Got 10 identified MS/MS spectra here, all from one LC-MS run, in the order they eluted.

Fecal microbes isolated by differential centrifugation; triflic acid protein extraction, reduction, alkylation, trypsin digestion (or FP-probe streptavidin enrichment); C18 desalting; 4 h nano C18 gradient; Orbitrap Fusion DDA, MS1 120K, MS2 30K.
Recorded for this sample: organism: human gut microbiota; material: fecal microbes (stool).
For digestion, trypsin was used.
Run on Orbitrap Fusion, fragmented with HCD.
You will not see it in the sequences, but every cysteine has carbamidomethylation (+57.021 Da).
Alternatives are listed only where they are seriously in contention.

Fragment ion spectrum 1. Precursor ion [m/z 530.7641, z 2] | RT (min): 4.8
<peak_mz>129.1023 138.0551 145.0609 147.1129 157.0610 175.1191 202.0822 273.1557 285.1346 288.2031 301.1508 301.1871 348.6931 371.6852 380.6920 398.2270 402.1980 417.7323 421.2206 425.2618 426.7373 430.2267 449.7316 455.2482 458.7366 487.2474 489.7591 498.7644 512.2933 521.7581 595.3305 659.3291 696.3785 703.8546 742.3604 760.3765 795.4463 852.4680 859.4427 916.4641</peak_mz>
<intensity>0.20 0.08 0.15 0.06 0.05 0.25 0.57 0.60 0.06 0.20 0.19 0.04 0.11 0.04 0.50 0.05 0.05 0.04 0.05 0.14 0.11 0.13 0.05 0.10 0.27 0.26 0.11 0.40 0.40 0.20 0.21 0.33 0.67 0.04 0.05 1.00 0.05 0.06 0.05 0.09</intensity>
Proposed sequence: SGGVTM(ox)SHLR
Conf.: 99%
Lower-ranked matches: n/a
PTMs: oxidation on M6
Calculated monoisotopic mass: 1059.5131 Da
Explained intensity: 92%
Residues whose order the peaks leave open: none
Interpreted peaks:
b2 145.0609
y1 175.1191
b3 202.0822
a4 273.1557
y2 288.2031
b4 301.1508
y6-CH4SO++ 348.6931
y6-H2O++ 371.6852
y6++ 380.6920
y7-CH4SO++ 398.2270
b5 402.1980
y7-H2O++ 421.2206
y3 425.2618
y8-CH4SO++ 426.7373
y7++ 430.2267
y8-H2O++ 449.7316
y9-CH4SO++ 455.2482
y8++ 458.7366
y9++ 487.2474
prec-CH4SO++ 498.7644
y4 512.2933
prec-H2O++ 521.7581
y5-CH4SO 595.3305
y5 659.3291
y6-CH4SO 696.3785
y6-H2O 742.3604
y6 760.3765
y7-CH4SO 795.4463
y8-CH4SO 852.4680
y7 859.4427
y8 916.4641

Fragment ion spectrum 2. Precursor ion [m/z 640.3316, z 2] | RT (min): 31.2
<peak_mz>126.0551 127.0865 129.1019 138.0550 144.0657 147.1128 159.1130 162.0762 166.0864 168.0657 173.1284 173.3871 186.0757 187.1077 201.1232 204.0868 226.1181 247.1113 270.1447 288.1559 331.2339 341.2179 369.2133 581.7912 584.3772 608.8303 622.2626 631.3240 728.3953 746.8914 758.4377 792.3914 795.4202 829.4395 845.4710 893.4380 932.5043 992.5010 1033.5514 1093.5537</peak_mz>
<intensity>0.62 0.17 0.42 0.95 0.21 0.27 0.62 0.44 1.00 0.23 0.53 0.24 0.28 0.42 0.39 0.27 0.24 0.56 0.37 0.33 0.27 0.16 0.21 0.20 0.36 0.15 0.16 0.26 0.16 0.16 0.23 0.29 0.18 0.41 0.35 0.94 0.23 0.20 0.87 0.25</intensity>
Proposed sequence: VM(ox)TSSSSPGVALK
Conf.: 99%
Lower-ranked matches: n/a
PTMs: oxidation on M2
Calculated monoisotopic mass: 1278.6490 Da
Explained intensity: 29%
Residues whose order the peaks leave open: V1-M2, P8-V10, A11-L12
Interpreted peaks:
y1-H2O 129.1019
y1 147.1128
b2 247.1113
y3 331.2339
int(GVAL) 341.2179
y12-H2O++ 581.7912
y6 584.3772
prec-H2O++ 631.3240
y8 758.4377
y9 845.4710
y10 932.5043
y11 1033.5514

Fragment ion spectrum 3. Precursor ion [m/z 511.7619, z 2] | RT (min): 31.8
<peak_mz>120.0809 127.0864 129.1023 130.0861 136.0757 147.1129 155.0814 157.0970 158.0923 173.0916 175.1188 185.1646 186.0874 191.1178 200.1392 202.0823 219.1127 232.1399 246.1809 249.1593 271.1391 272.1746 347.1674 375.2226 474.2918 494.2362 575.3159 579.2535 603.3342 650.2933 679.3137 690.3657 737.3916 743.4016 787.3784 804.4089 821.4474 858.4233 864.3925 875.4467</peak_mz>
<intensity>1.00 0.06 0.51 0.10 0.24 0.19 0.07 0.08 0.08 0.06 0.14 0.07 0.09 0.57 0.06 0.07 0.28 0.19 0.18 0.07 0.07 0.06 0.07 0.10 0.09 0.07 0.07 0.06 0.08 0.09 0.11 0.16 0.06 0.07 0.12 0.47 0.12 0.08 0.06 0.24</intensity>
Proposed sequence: FANSEVEVK
Conf.: 99%
Lower-ranked matches: n/a
PTMs: none
Calculated monoisotopic mass: 1021.5080 Da
Explained intensity: 69%
Residues whose order the peaks leave open: none
Interpreted peaks:
immonium F 120.0809
y1-H2O 129.1023
y1-NH3 130.0861
y1 147.1129
int(AN-CO) 158.0923
int(AN) 186.0874
a2 191.1178
int(NS) 202.0823
b2 219.1127
y2 246.1809
y3 375.2226
y4 474.2918
y5 603.3342
y6 690.3657
y7-NH3 787.3784
y7 804.4089
y8-NH3 858.4233
y8 875.4467

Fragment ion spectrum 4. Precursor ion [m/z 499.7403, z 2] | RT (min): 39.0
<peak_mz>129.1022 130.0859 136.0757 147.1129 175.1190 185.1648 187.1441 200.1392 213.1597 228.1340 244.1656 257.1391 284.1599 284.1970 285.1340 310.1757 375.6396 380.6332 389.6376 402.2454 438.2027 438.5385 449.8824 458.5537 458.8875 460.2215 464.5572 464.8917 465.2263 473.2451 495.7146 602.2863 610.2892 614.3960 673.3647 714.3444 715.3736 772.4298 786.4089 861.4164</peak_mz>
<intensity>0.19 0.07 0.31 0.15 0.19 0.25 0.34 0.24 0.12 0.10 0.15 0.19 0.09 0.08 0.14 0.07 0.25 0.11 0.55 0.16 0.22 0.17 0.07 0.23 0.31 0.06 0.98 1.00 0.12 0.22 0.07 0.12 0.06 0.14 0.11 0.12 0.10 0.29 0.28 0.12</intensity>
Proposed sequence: HFFEQYK
Conf.: 90%
Lower-ranked matches: n/a
PTMs: none
Calculated monoisotopic mass: 997.4658 Da
Explained intensity: 16%
Residues whose order the peaks leave open: F3-Q5
Interpreted peaks:
y1-H2O 129.1022
y1-NH3 130.0859
immonium Y 136.0757
y1 147.1129
a2 257.1391
b2 285.1340
y2 310.1757
y5 714.3444
y6 861.4164

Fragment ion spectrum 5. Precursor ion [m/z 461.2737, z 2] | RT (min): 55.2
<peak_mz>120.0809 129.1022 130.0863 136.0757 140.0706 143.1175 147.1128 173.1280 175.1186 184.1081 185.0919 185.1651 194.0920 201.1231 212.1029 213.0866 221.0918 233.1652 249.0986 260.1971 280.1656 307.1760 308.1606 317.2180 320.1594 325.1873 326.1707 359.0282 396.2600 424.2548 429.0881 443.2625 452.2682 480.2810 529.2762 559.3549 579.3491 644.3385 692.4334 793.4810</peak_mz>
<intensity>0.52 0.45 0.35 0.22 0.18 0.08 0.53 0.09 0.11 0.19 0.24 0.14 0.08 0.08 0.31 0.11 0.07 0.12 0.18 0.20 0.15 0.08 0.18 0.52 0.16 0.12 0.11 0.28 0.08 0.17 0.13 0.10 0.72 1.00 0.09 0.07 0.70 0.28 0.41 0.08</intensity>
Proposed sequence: QTIVYGLK
Conf.: 99%
Lower-ranked matches: n/a
PTMs: none
Calculated monoisotopic mass: 920.5331 Da
Explained intensity: 67%
Residues whose order the peaks leave open: none
Interpreted peaks:
y1-H2O 129.1022
y1-NH3 130.0863
immonium Y 136.0757
y1 147.1128
b2-H2O 212.1029
b2-NH3 213.0866
int(YG) 221.0918
y2 260.1971
y3 317.2180
int(VYG) 320.1594
b3-H2O 325.1873
b3-NH3 326.1707
b4-H2O 424.2548
prec-H2O++ 452.2682
y4 480.2810
y5 579.3491
b6-H2O 644.3385
y6 692.4334
y7 793.4810

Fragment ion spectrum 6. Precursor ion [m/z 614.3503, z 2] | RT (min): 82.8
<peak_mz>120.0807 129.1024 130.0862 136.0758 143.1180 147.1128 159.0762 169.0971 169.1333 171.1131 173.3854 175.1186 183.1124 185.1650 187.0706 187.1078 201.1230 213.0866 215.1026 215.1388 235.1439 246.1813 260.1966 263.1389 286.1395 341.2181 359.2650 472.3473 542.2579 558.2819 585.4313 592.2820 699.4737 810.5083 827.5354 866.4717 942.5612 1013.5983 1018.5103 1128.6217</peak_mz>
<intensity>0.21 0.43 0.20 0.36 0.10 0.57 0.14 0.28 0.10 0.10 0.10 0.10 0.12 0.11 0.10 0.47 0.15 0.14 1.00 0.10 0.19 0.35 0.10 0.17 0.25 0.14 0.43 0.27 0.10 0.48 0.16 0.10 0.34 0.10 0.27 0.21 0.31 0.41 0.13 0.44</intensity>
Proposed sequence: VDADQNIILVK
Conf.: 99%
Lower-ranked matches: n/a
PTMs: none
Calculated monoisotopic mass: 1226.6871 Da
Explained intensity: 65%
Residues whose order the peaks leave open: none
Interpreted peaks:
y1-H2O 129.1024
y1-NH3 130.0862
y1 147.1128
int(DA-CO) 159.0762
int(DA) 187.0706
a2 187.1078
b2 215.1026
y2 246.1813
b3 286.1395
int(NII) 341.2181
y3 359.2650
y4 472.3473
y5 585.4313
y6 699.4737
y7-NH3 810.5083
y7 827.5354
y8 942.5612
y9 1013.5983
y10 1128.6217

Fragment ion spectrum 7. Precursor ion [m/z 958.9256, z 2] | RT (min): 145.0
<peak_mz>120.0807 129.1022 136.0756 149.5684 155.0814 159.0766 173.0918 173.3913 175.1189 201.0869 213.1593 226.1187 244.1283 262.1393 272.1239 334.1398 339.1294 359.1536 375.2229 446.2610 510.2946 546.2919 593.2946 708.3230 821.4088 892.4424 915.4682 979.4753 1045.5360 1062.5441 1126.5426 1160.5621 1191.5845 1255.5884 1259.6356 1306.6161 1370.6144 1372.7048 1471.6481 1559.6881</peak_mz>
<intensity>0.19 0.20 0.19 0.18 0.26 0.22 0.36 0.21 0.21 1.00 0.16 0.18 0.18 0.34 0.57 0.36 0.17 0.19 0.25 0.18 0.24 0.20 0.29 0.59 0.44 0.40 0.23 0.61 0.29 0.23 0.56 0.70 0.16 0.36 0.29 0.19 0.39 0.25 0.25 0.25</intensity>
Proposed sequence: AEASSTDEFSALDM(ox)ALDK
Conf.: 99%
Lower-ranked matches: n/a
PTMs: oxidation on M14
Calculated monoisotopic mass: 1915.8357 Da
Explained intensity: 65%
Residues whose order the peaks leave open: A1-E2, D17-K18
Interpreted peaks:
immonium F 120.0807
y1-H2O 129.1022
int(AS) 159.0766
a2 173.0918
b2 201.0869
a3 244.1283
y2 262.1393
b3 272.1239
b4 359.1536
y3 375.2229
y4 446.2610
y5 593.2946
y6 708.3230
y7 821.4088
y8 892.4424
y9 979.4753
y10-CH4SO 1062.5441
y10 1126.5426
y11-CH4SO 1191.5845
y11 1255.5884
y12-CH4SO 1306.6161
y12 1370.6144
y13 1471.6481
Probably co-isolated: FDAIVLVDGGGTTGQAGAIR (2+), giving y1 175.1189, b3 334.1398, b5 546.2919, y12 1045.5360, y13 1160.5621, y14 1259.6356

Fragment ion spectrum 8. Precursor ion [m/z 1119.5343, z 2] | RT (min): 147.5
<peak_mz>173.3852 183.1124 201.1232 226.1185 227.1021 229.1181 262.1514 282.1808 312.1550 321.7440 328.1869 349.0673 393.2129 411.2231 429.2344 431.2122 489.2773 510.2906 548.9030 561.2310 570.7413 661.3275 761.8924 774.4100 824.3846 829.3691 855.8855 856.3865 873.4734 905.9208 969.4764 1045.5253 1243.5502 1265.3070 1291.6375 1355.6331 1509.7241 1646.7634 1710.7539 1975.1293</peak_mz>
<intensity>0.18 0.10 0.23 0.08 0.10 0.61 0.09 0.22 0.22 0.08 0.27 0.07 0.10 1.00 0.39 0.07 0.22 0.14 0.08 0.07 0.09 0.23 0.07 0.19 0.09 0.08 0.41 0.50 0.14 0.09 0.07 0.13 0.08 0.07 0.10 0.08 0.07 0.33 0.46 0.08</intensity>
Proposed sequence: VEVTVPEEYM(ox)GDVIGDINSR
Conf.: 99%
Lower-ranked matches: n/a
PTMs: oxidation on M10
Calculated monoisotopic mass: 2237.0522 Da
Explained intensity: 72%
Residues whose order the peaks leave open: V1-E2, P6-E8, Y9-M10, G11-D12, G15-D16, I17-N18, S19-R20
Interpreted peaks:
a2 201.1232
int(PE) 227.1021
b2 229.1181
y2 262.1514
b3 328.1869
b4-H2O 411.2231
b4 429.2344
y4 489.2773
b5-H2O 510.2906
y6 661.3275
y7 774.4100
y15++ 855.8855
y15++ M+1 856.3865
y8 873.4734
y10 1045.5253
y12 1355.6331
y15-CH4SO 1646.7634
y15 1710.7539

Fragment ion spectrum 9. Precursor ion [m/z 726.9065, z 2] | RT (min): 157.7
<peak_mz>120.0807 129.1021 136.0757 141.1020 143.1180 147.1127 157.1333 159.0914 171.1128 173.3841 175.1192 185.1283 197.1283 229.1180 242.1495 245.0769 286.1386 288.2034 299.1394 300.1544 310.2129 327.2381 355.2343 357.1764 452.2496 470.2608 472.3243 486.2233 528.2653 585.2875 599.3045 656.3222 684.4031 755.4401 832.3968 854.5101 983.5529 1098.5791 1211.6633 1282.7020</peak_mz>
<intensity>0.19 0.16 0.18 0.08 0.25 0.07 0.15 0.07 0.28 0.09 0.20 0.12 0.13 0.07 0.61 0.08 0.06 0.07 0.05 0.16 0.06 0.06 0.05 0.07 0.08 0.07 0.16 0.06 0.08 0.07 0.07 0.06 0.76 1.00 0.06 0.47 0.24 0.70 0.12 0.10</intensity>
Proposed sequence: GLALDEVAPDALLR
Conf.: 99%
Lower-ranked matches: n/a
PTMs: none
Calculated monoisotopic mass: 1451.7984 Da
Explained intensity: 79%
Residues whose order the peaks leave open: G1-L2, P9-D10, A11-L12
Interpreted peaks:
a2 143.1180
int(LA-CO) 157.1333
b2 171.1128
y1 175.1192
int(LA) 185.1283
int(LD) 229.1180
b3 242.1495
int(DE) 245.0769
y2 288.2034
int(ALD) 300.1544
a4 327.2381
b4 355.2343
b5-H2O 452.2496
b5 470.2608
y4 472.3243
b6 599.3045
y6 684.4031
y7 755.4401
y8 854.5101
y9 983.5529
y10 1098.5791
y11 1211.6633
y12 1282.7020

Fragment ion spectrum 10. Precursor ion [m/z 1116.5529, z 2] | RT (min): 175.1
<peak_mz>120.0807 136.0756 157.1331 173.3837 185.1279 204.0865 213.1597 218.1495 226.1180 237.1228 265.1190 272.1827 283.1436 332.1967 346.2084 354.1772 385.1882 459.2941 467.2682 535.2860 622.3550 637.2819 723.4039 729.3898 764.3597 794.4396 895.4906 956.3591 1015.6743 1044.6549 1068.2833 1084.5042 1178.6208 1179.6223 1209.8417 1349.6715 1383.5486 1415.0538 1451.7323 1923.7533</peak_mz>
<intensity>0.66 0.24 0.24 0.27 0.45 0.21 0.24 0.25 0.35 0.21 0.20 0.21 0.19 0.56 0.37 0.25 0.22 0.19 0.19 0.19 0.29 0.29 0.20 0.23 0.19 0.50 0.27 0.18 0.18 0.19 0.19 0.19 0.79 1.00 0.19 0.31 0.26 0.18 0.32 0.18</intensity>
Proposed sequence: ALFYTDATGNPWTATYIQAK
Conf.: 99%
Lower-ranked matches: n/a
PTMs: none
Calculated monoisotopic mass: 2231.0899 Da
Explained intensity: 58%
Residues whose order the peaks leave open: A1-L2, Y4-N10, P11-W12, A19-K20
Interpreted peaks:
immonium F 120.0807
immonium Y 136.0756
a2 157.1331
b2 185.1279
y2 218.1495
int(YT-CO) 237.1228
int(YT) 265.1190
b3 332.1967
y3 346.2084
int(PWT) 385.1882
y4 459.2941
y5 622.3550
y6 723.4039
b7-H2O 764.3597
y7 794.4396
y8 895.4906
y10 1178.6208
y10 M+1 1179.6223